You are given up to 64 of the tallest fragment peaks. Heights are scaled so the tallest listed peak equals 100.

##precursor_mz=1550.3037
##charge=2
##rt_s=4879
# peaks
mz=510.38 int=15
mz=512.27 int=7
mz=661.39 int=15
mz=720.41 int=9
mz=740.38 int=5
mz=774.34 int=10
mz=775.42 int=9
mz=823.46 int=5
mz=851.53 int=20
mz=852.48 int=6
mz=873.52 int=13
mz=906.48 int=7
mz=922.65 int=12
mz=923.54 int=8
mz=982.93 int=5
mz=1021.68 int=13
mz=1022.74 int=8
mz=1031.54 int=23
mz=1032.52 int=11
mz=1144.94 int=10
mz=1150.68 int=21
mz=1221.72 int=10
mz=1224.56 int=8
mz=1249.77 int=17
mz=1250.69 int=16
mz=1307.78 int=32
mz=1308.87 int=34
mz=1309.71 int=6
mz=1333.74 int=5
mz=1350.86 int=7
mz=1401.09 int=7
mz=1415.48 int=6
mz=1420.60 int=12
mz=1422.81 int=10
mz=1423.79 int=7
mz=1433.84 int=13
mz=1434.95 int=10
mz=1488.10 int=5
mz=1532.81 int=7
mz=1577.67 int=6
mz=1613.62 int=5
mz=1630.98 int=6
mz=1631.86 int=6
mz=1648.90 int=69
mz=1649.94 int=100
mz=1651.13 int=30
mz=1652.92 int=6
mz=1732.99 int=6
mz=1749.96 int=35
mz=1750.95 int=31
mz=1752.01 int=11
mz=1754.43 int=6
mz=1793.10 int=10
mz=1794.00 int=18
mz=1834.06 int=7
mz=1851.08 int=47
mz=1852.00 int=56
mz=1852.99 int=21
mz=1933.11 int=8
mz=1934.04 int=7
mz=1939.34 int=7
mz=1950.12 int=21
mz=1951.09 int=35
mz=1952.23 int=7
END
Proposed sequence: PGLLEPLMAVEVTTPEDYLGTVIGDLNSR [uncertain, 50%]; else PGLLEPLMAVEVTTPEDYLGTVIGDINSR [uncertain, 50%]
Precursor neutral mass: 3098.593 Da
Ion assignments under the best match: {"1649.94": "a16", "1648.90": "y15", "1852.00": "y17 iso1", "1851.08": "y17", "1749.96": "y16", "1307.78": "y12", "1750.95": "y16 iso1", "1031.54": "y10", "1950.12": "y18", "1150.68": "b11", "851.53": "b8", "1249.77": "b12", "1250.69": "b12 iso1", "661.39": "y6", "510.38": "b5", "1021.68": "b10", "1433.84": "b14-H2O", "873.52": "y8", "922.65": "b9", "1032.52": "y10 iso1", "1221.72": "a12", "774.34": "y7", "1434.95": "b14-H2O iso1", "1422.81": "y13", "1793.10": "b17", "720.41": "b7", "1022.74": "b10 iso1", "1933.11": "y18-NH3", "923.54": "b9 iso1", "1934.04": "y18-NH3 iso1", "1423.79": "y13 iso1", "1350.86": "b13", "1834.06": "y17-NH3", "1630.98": "y15-H2O", "852.48": "b8 iso1", "1732.99": "y16-NH3", "1333.74": "b13-NH3", "823.46": "a8"}

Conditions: This sample is of Cutibacterium granulosum DSM 20700 origin. Protease used: trypsin. Instrument: Orbitrap Fusion Lumos (fragmentation by CID). The fragment scans are low resolution (about ±0.5 m/z).